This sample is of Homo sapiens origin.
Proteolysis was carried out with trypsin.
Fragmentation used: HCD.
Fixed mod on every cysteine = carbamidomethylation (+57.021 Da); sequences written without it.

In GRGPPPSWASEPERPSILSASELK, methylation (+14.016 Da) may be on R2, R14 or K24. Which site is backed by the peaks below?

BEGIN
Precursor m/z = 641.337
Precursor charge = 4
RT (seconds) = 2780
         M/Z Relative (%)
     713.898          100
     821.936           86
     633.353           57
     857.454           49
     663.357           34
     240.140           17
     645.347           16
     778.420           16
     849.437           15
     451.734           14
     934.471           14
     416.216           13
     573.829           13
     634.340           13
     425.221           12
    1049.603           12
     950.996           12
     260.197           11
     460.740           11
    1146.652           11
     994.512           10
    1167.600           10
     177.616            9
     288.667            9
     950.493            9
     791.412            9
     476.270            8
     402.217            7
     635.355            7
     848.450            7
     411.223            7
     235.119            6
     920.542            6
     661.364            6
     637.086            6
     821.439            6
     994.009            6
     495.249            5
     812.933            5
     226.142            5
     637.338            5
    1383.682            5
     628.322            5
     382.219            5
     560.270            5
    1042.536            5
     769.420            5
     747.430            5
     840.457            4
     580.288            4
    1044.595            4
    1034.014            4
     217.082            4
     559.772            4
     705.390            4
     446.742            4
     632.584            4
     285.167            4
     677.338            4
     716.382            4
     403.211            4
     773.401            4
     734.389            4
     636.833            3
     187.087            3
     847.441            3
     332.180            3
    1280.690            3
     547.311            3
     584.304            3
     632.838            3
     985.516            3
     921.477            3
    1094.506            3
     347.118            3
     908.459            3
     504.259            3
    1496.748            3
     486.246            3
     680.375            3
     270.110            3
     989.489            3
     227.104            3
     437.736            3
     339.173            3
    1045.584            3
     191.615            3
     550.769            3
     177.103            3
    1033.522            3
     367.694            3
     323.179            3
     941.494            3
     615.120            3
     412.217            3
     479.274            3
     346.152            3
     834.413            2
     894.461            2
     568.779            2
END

With the modification on R2 there is a fit to y13 2+ at 713.898, y15 2+ at 821.936 and y16 2+ at 857.454; with it on R14 there is not. Judged by y13 2+ at 713.898, y15 2+ at 821.936 and y16 2+ at 857.454, the fit is to R2 and not to K24. The residue carrying it is R2: GR[Methyl]GPPPSWASEPERPSILSASELK.

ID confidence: firm
Ion assignments:
713.898  y13 2+
821.936  y15 2+
857.454  y16 2+
663.357  b7
240.140  b5 2+
645.347  b7-H2O
778.420  y14 2+
849.437  b8
451.734  b9-H2O 2+
416.216  b8-H2O 2+
634.340  y6
425.221  b8 2+
950.996  y17 2+ M+1
260.197  y2
460.740  b9 2+
994.512  y18 2+ M+1
288.667  b6 2+
950.493  y17 2+
476.270  y4
848.450  y16-H2O 2+
637.086  precursor-NH3 4+
821.439  a8
994.009  y18 2+
495.249  b10-H2O 2+
812.933  y15-H2O 2+
637.338  precursor-NH3 4+ M+1
382.219  b4
560.270  b11-NH3 2+
1042.536  y19 2+
769.420  y14-H2O 2+
747.430  y7
1044.595  y10
1034.014  y19-NH3 2+
217.082  int. SE
559.772  b11-H2O 2+
705.390  y13-NH3 2+
285.167  b3
636.833  precursor-H2O 4+
332.180  b7 2+
547.311  y5
908.459  b17 2+
504.259  b10 2+
680.375  int. PERPSI
989.489  b10-H2O
227.104  int. EP
191.615  b4 2+
1033.522  y19-H2O 2+
323.179  b7-H2O 2+
941.494  y17-H2O 2+
479.274  b5
568.779  b11 2+